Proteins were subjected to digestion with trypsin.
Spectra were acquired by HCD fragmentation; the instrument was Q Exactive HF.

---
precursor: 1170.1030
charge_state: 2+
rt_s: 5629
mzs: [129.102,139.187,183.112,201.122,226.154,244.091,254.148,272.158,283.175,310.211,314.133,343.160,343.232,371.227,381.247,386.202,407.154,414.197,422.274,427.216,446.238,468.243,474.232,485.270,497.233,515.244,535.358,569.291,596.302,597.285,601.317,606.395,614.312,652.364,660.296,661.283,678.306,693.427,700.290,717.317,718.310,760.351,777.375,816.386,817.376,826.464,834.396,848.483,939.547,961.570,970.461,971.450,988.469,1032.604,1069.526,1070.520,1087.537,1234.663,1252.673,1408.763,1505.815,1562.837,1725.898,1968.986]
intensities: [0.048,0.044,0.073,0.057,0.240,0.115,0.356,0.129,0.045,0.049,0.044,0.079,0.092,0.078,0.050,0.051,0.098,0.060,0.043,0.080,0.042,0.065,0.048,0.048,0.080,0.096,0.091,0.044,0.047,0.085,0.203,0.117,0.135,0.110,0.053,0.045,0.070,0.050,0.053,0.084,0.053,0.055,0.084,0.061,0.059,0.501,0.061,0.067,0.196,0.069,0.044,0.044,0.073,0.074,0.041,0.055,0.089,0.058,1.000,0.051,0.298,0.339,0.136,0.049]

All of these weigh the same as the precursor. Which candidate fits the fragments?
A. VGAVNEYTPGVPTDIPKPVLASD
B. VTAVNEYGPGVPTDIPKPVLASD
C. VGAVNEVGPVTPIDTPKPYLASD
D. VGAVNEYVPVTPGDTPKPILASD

B, which is VTAVNEYGPGVPTDIPKPVLASD. Matching b and y ions: 9 for A, 18 for B, 0 for C and 0 for D.

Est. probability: 0.99
Interpreted peaks: 183.112 b_2-H2O, 201.122 b_2, 226.154 PK internal, 244.091 NE internal, 254.148 b_3-H2O, 272.158 b_3, 310.211 PVL internal, 314.133 PTD internal, 343.160 VNE internal, 343.232 a_4, 371.227 b_4, 381.247 PVLA internal, 386.202 TAVN internal, 407.154 NEY internal, 414.197 AVNE internal, 422.274 PKPV internal, 427.216 PTDI internal, 468.243 b_5-NH3, 485.270 b_5, 535.358 PKPVL internal, 596.302 b_6-H2O, 597.285 b_6-NH3, 601.317 y_6, 606.395 PKPVLA internal, 614.312 b_6, 652.364 PTDIPK internal, 760.351 b_7-NH3, 777.375 b_7, 816.386 b_8-H2O, 817.376 b_8-NH3, 826.464 y_8, 834.396 b_8, 939.547 y_9, 970.461 b_10-H2O, 971.450 b_10-NH3, 988.469 b_10, 1069.526 b_11-H2O, 1070.520 b_11-NH3, 1087.537 b_11, 1234.663 y_12-H2O, 1252.673 y_12, 1408.763 y_14, 1505.815 y_15, 1562.837 y_16, 1725.898 y_17, 1968.986 y_19